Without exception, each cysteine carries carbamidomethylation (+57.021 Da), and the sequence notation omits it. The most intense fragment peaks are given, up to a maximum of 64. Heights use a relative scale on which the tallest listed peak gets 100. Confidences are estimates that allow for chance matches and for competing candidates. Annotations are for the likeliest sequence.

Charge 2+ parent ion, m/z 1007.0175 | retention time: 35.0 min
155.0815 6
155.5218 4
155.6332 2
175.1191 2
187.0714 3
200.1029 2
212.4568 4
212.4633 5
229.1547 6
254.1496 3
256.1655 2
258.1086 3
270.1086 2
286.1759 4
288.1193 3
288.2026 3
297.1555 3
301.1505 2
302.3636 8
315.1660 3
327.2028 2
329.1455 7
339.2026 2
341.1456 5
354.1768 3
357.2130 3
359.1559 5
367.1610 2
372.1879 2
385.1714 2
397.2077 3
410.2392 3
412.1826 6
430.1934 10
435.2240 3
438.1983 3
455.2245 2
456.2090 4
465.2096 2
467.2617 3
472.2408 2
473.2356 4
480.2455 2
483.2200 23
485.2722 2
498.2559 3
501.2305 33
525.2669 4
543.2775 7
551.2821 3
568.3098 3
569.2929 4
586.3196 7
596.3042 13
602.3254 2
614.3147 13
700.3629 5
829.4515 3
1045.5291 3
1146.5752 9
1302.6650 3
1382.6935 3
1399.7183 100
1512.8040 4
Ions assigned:
- 1399.72: y13
- 501.23: b6
- 483.22: b6-H2O
- 596.30: b7-H2O
- 614.31: b7
- 430.19: b5
- 1146.58: y10
- 586.32: a7
- 329.15: b4
- 412.18: b5-H2O
- 155.08: int PG
- 700.36: y13++
- 359.16: int AGET
- 473.24: a6
- 286.18: int TAI
- 1512.80: y14
- 187.07: int GE
- 258.11: int AGE
- 254.15: int PGV
- 1302.67: y12
- 1045.53: y9
- 829.45: y7
- 288.20: y2
- 1382.69: y13-NH3
- 288.12: int GET
- 301.15: a4
- 175.12: y1
- 602.33: y5
- 270.11: int GET-H2O
- 339.20: int AIPG
- 200.10: b3
Peptide call: AAGETAIPGVTSENLANEIR
Reliability: 0.99
Modifications: none | Calculated monoisotopic mass: 2012.0174 Da | Intensity explained: 73% | Bond coverage: 12 of 19 | Source protein: UDP-N-acetylmuramate--L-alanine ligase (murC, Q5ZSA5) | Measured neutral mass: 2012.020 Da

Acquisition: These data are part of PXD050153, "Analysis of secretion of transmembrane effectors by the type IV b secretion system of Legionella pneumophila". Sample source (organism): Legionella pneumophila. Digest: trypsin. Mass spectrometer Q Exactive, fragmentation HCD.